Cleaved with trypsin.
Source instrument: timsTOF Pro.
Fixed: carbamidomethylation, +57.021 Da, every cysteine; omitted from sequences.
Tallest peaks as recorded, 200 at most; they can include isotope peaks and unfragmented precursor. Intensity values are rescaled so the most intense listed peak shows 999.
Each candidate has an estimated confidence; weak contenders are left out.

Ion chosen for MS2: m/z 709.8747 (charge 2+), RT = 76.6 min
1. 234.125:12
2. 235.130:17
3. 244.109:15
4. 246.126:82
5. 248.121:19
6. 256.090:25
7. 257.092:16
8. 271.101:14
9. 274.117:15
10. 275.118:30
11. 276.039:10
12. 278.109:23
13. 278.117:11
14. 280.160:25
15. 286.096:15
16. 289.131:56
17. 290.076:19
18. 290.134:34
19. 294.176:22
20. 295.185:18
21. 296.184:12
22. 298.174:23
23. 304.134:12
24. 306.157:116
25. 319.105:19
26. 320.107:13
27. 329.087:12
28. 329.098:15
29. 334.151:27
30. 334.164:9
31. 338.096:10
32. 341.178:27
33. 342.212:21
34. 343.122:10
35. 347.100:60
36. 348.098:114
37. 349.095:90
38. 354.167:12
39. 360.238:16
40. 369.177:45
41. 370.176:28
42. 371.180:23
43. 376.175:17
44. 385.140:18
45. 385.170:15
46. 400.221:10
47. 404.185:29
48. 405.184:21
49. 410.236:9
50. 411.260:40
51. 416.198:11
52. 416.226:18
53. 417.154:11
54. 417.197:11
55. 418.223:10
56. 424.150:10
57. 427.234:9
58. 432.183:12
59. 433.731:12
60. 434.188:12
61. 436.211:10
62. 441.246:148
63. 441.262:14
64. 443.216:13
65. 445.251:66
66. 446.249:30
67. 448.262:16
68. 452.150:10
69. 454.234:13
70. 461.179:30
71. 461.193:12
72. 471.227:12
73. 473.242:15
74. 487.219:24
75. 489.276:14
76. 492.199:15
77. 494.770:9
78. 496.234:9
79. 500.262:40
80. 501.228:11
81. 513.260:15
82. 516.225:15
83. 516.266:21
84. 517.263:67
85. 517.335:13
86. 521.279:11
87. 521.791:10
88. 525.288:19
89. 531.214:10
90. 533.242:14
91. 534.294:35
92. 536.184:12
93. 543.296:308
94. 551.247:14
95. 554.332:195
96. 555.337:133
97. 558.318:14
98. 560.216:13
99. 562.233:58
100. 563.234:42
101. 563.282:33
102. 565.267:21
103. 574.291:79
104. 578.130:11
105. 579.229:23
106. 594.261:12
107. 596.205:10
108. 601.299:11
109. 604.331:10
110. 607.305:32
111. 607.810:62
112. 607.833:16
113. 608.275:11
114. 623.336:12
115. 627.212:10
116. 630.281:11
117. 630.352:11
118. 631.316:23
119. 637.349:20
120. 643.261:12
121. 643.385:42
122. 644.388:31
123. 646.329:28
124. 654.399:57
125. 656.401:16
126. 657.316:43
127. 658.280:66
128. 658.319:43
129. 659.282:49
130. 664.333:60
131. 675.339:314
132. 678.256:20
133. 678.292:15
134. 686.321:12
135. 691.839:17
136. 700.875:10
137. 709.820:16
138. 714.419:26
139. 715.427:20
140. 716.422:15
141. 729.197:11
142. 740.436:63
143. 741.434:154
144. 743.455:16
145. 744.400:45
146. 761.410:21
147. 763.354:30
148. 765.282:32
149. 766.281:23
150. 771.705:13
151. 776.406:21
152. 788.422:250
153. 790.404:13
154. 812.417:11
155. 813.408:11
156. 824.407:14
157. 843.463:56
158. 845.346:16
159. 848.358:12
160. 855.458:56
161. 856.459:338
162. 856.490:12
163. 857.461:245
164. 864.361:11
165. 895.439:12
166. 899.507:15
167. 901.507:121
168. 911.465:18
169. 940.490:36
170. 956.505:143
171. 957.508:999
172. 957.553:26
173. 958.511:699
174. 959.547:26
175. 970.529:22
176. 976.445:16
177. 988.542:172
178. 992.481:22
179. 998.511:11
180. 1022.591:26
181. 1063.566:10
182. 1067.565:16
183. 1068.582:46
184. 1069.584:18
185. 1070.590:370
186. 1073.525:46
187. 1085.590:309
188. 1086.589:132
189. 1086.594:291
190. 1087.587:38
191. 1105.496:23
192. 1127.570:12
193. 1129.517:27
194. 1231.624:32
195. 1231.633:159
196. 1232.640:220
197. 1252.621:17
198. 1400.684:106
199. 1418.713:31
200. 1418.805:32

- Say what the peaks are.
  int PSL at 298.174, a2 at 306.157, b2 at 334.151, int PSLL at 411.260, y4 at 445.251, y9^2+ at 494.770, y10-18^2+ at 534.294, y10^2+ at 543.296, y5 at 574.291, y11-18^2+ at 607.833, b5 at 631.316, y6-18 at 657.316, y6-17 at 658.319, y6 at 675.339, parent-18^2+ at 700.875, b6 at 744.400, y7 at 788.422, y8 at 901.507, y9-18 at 970.529, y9 at 988.542, y10-18 at 1067.565, y10-17 at 1068.582, y10 at 1085.590, y10 isotope at 1086.589, y10 isotope at 1086.594, y10 2nd isotope at 1087.587, y11 at 1232.640

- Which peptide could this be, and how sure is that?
  WFPSLLTEGNVR
How sure: 0.99
Looks chimeric with: GECITDSVLFFK/2 at m/z 708.35, with b3 at 347.100, y3 at 441.246, y4 at 554.332, y7 at 855.458, y8 at 956.505, y9 at 1069.584